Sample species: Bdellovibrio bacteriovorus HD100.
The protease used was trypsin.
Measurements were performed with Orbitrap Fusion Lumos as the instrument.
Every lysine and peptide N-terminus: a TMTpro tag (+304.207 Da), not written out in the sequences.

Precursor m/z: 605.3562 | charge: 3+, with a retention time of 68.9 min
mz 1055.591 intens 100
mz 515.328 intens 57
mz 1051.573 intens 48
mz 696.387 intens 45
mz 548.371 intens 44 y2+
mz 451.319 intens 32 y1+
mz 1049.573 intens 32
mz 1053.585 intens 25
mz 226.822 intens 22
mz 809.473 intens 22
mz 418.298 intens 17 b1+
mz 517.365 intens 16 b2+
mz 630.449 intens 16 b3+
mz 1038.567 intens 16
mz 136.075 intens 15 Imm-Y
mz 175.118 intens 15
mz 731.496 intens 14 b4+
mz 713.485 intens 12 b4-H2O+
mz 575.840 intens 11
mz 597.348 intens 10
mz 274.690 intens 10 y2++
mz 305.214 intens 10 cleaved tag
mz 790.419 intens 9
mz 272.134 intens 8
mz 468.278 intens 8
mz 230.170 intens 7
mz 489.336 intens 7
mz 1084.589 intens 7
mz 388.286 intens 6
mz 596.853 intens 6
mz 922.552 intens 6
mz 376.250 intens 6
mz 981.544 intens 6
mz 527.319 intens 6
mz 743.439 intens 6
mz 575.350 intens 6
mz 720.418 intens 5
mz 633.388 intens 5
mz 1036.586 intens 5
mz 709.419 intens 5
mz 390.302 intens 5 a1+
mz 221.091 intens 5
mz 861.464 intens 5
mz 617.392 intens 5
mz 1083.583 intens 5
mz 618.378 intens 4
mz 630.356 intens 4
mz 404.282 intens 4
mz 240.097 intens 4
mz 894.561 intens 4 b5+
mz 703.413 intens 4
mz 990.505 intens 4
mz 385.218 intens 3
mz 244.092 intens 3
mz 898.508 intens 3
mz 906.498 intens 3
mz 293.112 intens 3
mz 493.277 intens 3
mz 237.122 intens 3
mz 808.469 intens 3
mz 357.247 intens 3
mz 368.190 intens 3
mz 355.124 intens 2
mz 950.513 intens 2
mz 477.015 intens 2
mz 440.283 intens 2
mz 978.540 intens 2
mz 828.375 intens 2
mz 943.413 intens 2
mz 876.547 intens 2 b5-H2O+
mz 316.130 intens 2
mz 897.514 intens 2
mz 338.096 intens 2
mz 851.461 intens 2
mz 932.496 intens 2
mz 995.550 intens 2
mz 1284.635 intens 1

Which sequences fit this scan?
1. IVLTYEQDPK, confident, 99%

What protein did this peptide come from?
ATP synthase subunit delta (atpH, Q6MGM4), residues 139 to 148.

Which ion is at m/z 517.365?
The peak at m/z 517.365 belongs to b2+, i.e. the first 2 residues (IV), charge 1+.

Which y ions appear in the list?
y1 and y2.

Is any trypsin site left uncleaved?
Zero.